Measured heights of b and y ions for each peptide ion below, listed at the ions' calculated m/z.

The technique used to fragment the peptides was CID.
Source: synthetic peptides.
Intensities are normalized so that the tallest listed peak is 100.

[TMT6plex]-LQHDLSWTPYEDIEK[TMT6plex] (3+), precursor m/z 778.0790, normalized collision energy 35
[1122.588,100.0] y7
[505.318,66.0] y2
[733.429,41.2] y4
[1210.642,39.2] b8
[605.825,38.1] b8++
[978.981,33.0] b14++
[914.459,30.9] b13++
[618.402,27.8] y3
[857.917,23.7] b12++
[800.404,21.7] b11++
[862.472,21.7] y5
[376.276,20.6] y1
[1109.594,13.4] b7
[1223.636,13.4] y8
[735.883,12.4] b10++
[723.399,11.3] b4
[836.483,11.3] b5
[923.515,10.3] b6
[1025.535,10.3] y6
[654.351,5.2] b9++
[608.372,4.1] b3
[705.361,4.1] y9++
[343.254,2.1] b1
[748.877,2.1] y10++
[805.419,2.1] y11++
[1496.747,2.1] y10
[1409.715,1.0] y9

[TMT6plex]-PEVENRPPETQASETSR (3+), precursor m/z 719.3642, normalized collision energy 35
[897.447,100.0] b14++
[736.858,92.1] y13++
[684.377,85.4] b4
[850.914,68.6] y15++
[1202.565,64.1] y11
[991.487,58.4] b16++
[601.786,52.8] y11++
[477.764,49.4] b6++
[639.338,39.3] b9++
[879.417,33.7] y8
[456.266,32.6] b2
[363.199,25.9] y3
[555.334,23.6] b3
[832.926,21.4] b13++
[753.891,18.0] b11++
[789.410,18.0] b12++
[947.971,18.0] b15++
[1105.512,13.5] y10
[798.419,12.4] b5
[801.379,12.4] y14++
[650.310,11.2] y6
[915.435,11.2] y16++
[954.521,11.2] b6
[679.837,9.0] y12++
[689.862,9.0] b10++
[553.260,7.9] y10++
[579.273,7.9] y5
[778.369,7.9] y7
[1008.459,4.5] y9
[526.290,3.4] b7++
[262.151,2.2] y2
[492.241,2.2] y4

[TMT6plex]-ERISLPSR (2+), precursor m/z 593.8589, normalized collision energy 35
[414.756,100.0] y7++
[515.314,61.0] b2
[1012.599,58.5] b7
[359.213,53.7] b1
[672.404,48.8] y6
[828.514,48.8] b5
[506.803,43.9] b7++
[175.119,21.9] y1
[472.288,21.9] y4
[559.320,21.9] y5
[463.287,14.6] b6++
[715.430,9.8] b4
[358.219,7.3] b4++
[628.398,7.3] b3
[262.151,2.4] y2

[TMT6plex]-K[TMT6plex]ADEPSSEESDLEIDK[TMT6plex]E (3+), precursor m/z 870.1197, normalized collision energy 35
[817.401,100.0] b11++
[938.465,59.0] b13++
[387.250,33.0] b3++
[716.372,33.0] b9++
[1052.520,33.0] b15++
[505.318,31.0] y2
[733.429,29.0] y4
[975.556,23.0] y6
[620.345,21.0] y3
[773.492,21.0] b3
[995.007,19.0] b14++
[759.888,14.0] b10++
[651.851,13.0] b8++
[1177.615,12.0] y8
[451.771,11.0] b4++
[902.535,9.0] b4
[862.472,8.0] y5
[873.944,8.0] b12++
[1090.583,8.0] y7
[587.428,6.0] b1
[1306.658,6.0] y9
[543.813,5.0] b6++
[853.912,4.0] y13++
[1835.860,4.0] y14
[1706.817,3.0] y13
[500.297,2.0] b5++
[1302.694,2.0] b8
[329.736,1.0] b2++
[658.465,1.0] b2
[1086.620,1.0] b6
[1431.737,1.0] b9
[1435.700,1.0] y10
[1522.732,1.0] y11

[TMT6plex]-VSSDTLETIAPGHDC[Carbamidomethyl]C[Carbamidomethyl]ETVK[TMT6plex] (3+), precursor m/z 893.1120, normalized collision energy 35
[716.332,100.0] y10++
[1246.673,48.0] b10
[751.850,31.0] y11++
[1431.656,26.0] y10
[1175.636,20.0] b9
[826.920,16.0] b14++
[961.504,16.0] b7
[1062.552,16.0] b8
[1140.523,16.0] y7
[376.276,15.0] y1
[865.465,14.0] y5
[618.330,12.0] b4
[639.294,12.0] y8++
[1025.496,12.0] y6
[832.461,10.0] b6
[719.377,9.0] b5
[858.916,9.0] y13++
[576.392,8.0] y3
[1030.503,7.0] y16++
[1051.472,6.0] b17++
[475.344,4.0] y2
[667.805,4.0] y9++
[705.434,4.0] y4
[769.407,4.0] b13++
[1151.530,4.0] b19++
[1277.582,4.0] y8
[1502.693,4.0] y11
[329.239,3.0] b1
[808.392,3.0] y12++
[923.437,3.0] y14++
[1131.533,3.0] y18++
[1175.049,3.0] y19++
[1101.996,2.0] b18++
[1334.603,2.0] y9
[1400.747,2.0] b12
[416.271,1.0] b2
[503.303,1.0] b3

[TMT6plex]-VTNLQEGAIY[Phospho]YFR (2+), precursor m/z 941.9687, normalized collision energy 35
[969.423,100.0] y7
[914.514,78.0] b6
[1554.699,56.0] y12
[1042.573,46.0] b8
[1155.657,43.0] b9
[785.472,42.0] b5
[841.364,35.0] y5
[544.329,29.0] b3
[657.413,29.0] b4
[728.280,28.0] y4
[1339.608,26.0] y10
[912.402,21.0] y6
[1453.651,20.0] y11
[329.239,18.0] b1
[971.536,18.0] b7
[1708.818,18.0] b12
[1098.466,13.0] y8
[1398.687,13.0] b10
[430.286,12.0] b2
[485.251,10.0] y3
[727.329,9.0] y11++
[1561.750,7.0] b11
[322.187,3.0] y2
[613.766,3.0] y9++
[777.853,3.0] y12++
[456.704,1.0] y6++

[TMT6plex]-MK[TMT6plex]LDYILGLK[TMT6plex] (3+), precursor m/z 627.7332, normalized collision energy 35
[473.793,100.0] b4++
[668.409,45.0] b7++
[546.381,37.0] y3
[611.867,36.0] b6++
[555.325,34.0] b5++
[935.613,32.0] y6
[659.465,26.0] y4
[696.920,18.0] b8++
[376.276,10.0] y1
[489.360,6.0] y2
[772.549,5.0] y5
[753.462,4.0] b9++
[359.738,3.0] b2++
[416.280,3.0] b3++
[760.994,3.0] y9++
[946.580,2.0] b4
[361.211,1.0] b1
[1050.640,1.0] y7
[1109.643,1.0] b5
[1222.727,1.0] b6

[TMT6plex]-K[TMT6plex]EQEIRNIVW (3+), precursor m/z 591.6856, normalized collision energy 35
[784.980,100.0] b9++
[487.290,55.9] b4++
[735.446,38.2] b8++
[800.478,35.3] y6
[358.739,32.3] b2++
[422.768,11.8] b3++
[678.904,11.8] b7++
[205.097,10.3] y1
[543.832,10.3] b5++
[621.882,8.8] b6++
[1057.579,7.3] y8
[529.293,5.9] y8++
[304.166,4.4] y2
[687.394,4.4] y5
[294.218,2.9] b1++
[531.293,2.9] y4
[716.471,2.9] b2
[929.520,2.9] y7
[1186.621,2.9] y9
[844.529,1.5] b3
[973.572,1.5] b4

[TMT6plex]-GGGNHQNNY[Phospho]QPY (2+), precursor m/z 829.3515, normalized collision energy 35
[690.288,100.0] b10++
[780.395,100.0] b6
[652.336,36.0] b5
[894.438,27.0] b7
[650.222,26.0] y4
[1008.481,18.0] b8
[626.259,16.0] b9++
[1379.569,15.0] b10
[504.744,14.0] b8++
[1251.510,10.0] b9
[764.265,9.0] y5
[279.134,8.0] y2
[738.815,7.0] b11++
[1006.367,7.0] y7
[878.308,6.0] y6
[1143.426,5.0] y8
[344.213,3.0] b2
[390.701,3.0] b6++
[407.193,3.0] y3
[447.723,3.0] b7++
[1314.490,3.0] y10
[401.235,2.0] b3
[515.278,2.0] b4
[657.749,2.0] y10++
[1371.511,2.0] y11
[287.192,1.0] b1
[572.216,1.0] y8++